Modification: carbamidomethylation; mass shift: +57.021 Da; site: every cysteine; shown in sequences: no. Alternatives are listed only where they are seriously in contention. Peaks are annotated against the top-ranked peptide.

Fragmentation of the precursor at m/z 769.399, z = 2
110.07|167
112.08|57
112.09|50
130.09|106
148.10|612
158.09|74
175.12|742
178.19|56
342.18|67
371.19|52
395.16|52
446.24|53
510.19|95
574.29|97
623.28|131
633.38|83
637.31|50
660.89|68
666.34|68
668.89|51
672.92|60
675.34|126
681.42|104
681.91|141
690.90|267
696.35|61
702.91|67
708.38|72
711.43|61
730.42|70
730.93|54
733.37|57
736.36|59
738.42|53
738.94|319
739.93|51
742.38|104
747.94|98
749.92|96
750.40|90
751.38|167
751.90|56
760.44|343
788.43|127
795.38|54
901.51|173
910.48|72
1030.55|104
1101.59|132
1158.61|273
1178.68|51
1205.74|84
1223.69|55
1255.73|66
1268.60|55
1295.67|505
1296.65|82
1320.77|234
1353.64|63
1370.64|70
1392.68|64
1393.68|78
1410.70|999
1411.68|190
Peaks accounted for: Imm-H 110.07, Imm-R-NH3 112.09, y1-NH3 158.09, y1 175.12, y3-NH3 342.18, int. GAEI 371.19, y4 446.24, y5 574.29, y6 675.34, y7 788.43, y8 901.51, y9 1030.55, y10 1101.59, y11 1158.61, y12 1295.67, y13-H2O 1392.68, y13-NH3 1393.68, y13 1410.70
Top hit: [Dimethyl]-VDHGAEIITQSPSR, highly likely
Molecular formula: C65H108N20O23 | Explained intensity: 44% | Bond coverage: 11 of 13 | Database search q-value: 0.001 | From protein: Microtubule-associated protein 2 (Map2, P20357) | Protein's organism: Mus musculus | Neutral mass: 1536.783 Da | Stretches of unproven order: S11-S13

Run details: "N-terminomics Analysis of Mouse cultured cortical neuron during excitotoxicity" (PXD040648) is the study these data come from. The sample under study is from Mus musculus. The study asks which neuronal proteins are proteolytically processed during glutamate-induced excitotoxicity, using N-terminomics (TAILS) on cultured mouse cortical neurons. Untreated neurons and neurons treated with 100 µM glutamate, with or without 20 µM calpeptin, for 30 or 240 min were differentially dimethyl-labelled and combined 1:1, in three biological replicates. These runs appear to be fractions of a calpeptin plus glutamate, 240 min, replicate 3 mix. Sample conditions: strain: C57BL/6; material: primary cortical neurons (embryonic, 7 days in vitro); medium: neurobasal medium with B27; extract: N-terminal peptide enrichment (TAILS); fraction: fraction 1. Digested with trypsin. The peptide ions were fragmented by HCD; the mass spectrometer was LTQ Orbitrap.